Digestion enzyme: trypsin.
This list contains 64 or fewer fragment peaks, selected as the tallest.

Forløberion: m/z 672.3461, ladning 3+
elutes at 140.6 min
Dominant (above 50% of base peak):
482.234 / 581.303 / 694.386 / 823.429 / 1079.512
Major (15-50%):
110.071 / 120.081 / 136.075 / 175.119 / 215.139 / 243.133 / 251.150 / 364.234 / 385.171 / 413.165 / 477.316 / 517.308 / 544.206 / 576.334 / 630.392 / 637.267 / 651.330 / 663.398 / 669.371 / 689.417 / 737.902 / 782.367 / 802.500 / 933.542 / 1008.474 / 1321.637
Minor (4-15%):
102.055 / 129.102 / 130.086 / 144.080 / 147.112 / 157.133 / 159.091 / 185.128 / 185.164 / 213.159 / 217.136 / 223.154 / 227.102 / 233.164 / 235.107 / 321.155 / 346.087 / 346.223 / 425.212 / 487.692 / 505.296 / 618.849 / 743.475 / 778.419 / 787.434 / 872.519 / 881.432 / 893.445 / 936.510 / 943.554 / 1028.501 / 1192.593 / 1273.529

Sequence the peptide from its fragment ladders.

Precursor m/z = 672.3461, charge = 3+, neutral mass = 2014.016 Da.

y series, reading in from the C-terminus, initial value water plus a proton (19.018):
y1 175.119: +156.101 = R
y3 425.212: +250.093 = a mass that would fit S + Y
y4 482.234: +57.022 = G
y5 581.303: +99.069 = V
y6 694.386: +113.083 = L/I
y7 823.429: +129.043 = E
y8 936.510: +113.081 = L/I
Last y ion to MH+: 1078.51 = a gap of unknown composition

The b series is read from the N-terminus and starts from a proton (1.007):
b2 251.150: +250.143 = a mass that would fit H + L/I
b3 364.234: +113.084 = L/I
b4 477.316: +113.082 = L/I
b5 663.398: +186.082 = W
b6 778.419: +115.021 = D
b7 893.445: +115.026 = D
b8 1008.474: +115.029 = D
b9 1079.512: +71.038 = A
b10 1192.593: +113.081 = L/I
b11 1321.637: +129.044 = E

Result: {250.143}LLWDDDALELVG{250.093}R, incomplete where a mass is shown. L stands for leucine or isoleucine, which have the same mass.

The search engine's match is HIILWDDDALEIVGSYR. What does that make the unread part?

HI weighs 250.143, for the gap of 250.143.
SY weighs 250.095, for the gap of 250.093.
Peptide mass: 2014.016 Da (calculated).

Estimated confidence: almost certain, 99%
Peak labels:
175.119 → y1
425.212 → y3
482.234 → y4
581.303 → y5
694.386 → y6
823.429 → y7
936.510 → y8
251.150 → b2
364.234 → b3
477.316 → b4
663.398 → b5
778.419 → b6
893.445 → b7
1008.474 → b8
1079.512 → b9
1192.593 → b10
1321.637 → b11
321.155 → y2-NH3
346.223 → b3-H2O
223.154 → a2
157.133 → AL-CO internal
185.128 → AL internal
185.164 → IV-CO internal
213.159 → IV internal
215.139 → LE-CO internal
243.133 → LE internal
346.087 → DDD internal
102.055 → imm. E
110.071 → imm. H
136.075 → imm. Y
159.091 → imm. W